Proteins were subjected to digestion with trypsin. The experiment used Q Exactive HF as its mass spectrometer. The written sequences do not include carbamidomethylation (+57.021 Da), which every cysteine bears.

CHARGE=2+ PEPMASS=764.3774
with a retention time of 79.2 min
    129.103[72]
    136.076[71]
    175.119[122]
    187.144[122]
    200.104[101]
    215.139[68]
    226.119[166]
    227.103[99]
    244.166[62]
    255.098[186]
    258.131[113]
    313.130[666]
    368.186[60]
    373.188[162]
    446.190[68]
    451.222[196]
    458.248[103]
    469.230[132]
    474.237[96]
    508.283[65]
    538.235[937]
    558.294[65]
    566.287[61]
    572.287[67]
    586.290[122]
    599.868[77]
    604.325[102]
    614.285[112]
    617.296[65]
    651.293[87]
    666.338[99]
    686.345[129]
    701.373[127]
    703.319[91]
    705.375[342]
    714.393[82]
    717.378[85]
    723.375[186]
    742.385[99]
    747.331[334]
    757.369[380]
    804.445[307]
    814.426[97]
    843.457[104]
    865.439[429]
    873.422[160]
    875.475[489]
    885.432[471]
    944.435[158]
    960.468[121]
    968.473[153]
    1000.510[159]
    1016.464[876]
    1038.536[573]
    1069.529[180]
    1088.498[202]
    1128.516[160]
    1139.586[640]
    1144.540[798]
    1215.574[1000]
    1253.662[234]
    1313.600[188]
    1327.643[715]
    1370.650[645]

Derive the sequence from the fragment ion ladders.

Given a precursor m/z of 764.3774 and a charge of 2+, the neutral mass equals 1526.740 Da.

Series: y; read from: C-terminus; start: water plus a proton (19.018):
y1 175.119: +156.101 = R
y3 458.248: +283.129 = possibly P + W
y4 572.287: +114.039 = N
y5 686.345: +114.058 = N
y6 757.369: +71.024 = A
y7 885.432: +128.063 = Q
y8 1016.464: +131.032 = M
y9 1144.540: +128.076 = Q
y10 1215.574: +71.034 = A
Last y -> MH+ (whole peptide): 312.17 = a gap (residues unknown)

So far the sequence reads {312.17}AQMQANN{283.129}R, with masses in place of the unread parts.

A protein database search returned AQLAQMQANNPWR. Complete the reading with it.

312.17: AQL, 312.180 by calculation
283.129: PW, 283.132 by calculation
Peptide mass: 1526.741 Da (calculated).

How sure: 99%
Peaks accounted for: 175.119: y1, 200.104: b2, 458.248: y3, 572.287: y4, 686.345: y5, 757.369: y6, 885.432: y7, 1016.464: y8, 1144.540: y9, 1215.574: y10